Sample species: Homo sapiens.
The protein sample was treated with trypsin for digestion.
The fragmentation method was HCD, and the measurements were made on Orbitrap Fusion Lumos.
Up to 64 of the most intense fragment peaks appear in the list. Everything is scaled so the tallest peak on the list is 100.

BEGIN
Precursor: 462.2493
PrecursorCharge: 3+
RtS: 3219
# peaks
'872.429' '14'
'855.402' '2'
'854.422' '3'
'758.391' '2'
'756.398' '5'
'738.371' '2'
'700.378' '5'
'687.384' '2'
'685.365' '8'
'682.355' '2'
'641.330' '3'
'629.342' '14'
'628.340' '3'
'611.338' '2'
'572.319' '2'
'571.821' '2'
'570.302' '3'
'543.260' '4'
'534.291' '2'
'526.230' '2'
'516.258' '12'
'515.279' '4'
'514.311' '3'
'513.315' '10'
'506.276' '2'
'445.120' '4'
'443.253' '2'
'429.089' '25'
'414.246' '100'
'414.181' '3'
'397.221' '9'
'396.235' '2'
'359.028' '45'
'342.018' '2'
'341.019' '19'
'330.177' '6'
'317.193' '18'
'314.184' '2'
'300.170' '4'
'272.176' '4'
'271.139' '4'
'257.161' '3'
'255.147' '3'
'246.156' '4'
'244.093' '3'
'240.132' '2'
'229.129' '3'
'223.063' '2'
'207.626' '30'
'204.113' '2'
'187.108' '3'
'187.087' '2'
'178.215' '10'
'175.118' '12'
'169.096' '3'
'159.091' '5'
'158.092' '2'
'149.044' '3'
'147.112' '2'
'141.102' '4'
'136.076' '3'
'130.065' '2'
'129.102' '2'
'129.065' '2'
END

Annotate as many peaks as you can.
175.118 y(1) +R, 246.156 y(2) +A, 317.193 y(3) +A, 414.246 y(4) +P, 207.626 y(4)²⁺, 513.315 y(5) +V, 257.161 y(5)²⁺, 628.340 y(6) +D, 685.365 y(7) +G, 756.398 y(8) +A, 330.177 b(2) +SK[GG], 516.258 b(3) +W, 629.342 b(4) +L, 700.378 b(5) +A, 872.429 b(7) +GD, 570.302 b(10)²⁺ +VPA, 158.092 y(1)-NH3, 229.129 y(2)-NH3, 300.170 y(3)-NH3, 396.235 y(4)-H2O, 397.221 y(4)-NH3, 854.422 b(7)-H2O, 855.402 b(7)-NH3, 129.065 AG internal, 141.102 PA-CO internal, 169.096 PA internal, 240.132 PAA internal, 244.093 AGD internal, 159.091 immonium W

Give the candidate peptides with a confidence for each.
SK[GG]WLAGDVPAAR, 99%